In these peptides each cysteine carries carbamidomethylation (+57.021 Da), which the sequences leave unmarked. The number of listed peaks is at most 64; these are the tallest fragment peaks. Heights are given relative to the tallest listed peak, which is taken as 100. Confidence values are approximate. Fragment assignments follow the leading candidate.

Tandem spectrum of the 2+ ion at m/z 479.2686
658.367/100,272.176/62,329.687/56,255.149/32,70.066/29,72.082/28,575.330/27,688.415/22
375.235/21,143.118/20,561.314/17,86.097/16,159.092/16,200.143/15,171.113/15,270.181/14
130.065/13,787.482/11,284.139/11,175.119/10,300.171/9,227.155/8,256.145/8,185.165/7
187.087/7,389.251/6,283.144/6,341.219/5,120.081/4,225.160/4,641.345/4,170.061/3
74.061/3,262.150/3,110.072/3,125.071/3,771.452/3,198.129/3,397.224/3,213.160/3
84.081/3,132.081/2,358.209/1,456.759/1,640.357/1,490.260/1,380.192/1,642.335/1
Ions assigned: 70.066 = immonium P | 86.097 = immonium L/I | 159.092 = immonium W | 175.119 = y1 | 256.145 = int(PW-CO) | 262.150 = y2 | 272.176 = a2 | 284.139 = int(PW) | 300.171 = b2 | 329.687 = y5 2+ | 358.209 = y3-NH3 | 375.235 = y3 | 397.224 = b3 | 561.314 = y4 | 640.357 = y5-H2O | 641.345 = y5-NH3 | 658.367 = y5 | 771.452 = y6
Sequence: WLPWLSR - secure
Calculated monoisotopic mass: 956.5232 Da; Share of listed intensity explained: 58%; Backbone bonds with an ion: 6 of 6; Protein match: Histidinol-phosphate aminotransferase (hisC, A0ABX6EKD6); Position in protein: 279-285; Stretches of unproven order: none

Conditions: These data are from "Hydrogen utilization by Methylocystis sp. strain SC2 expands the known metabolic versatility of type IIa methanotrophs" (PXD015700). Sample species: Methylocystis hydrogenophila. Proteolysis was carried out with trypsin. The mass spectrometer was Q Exactive.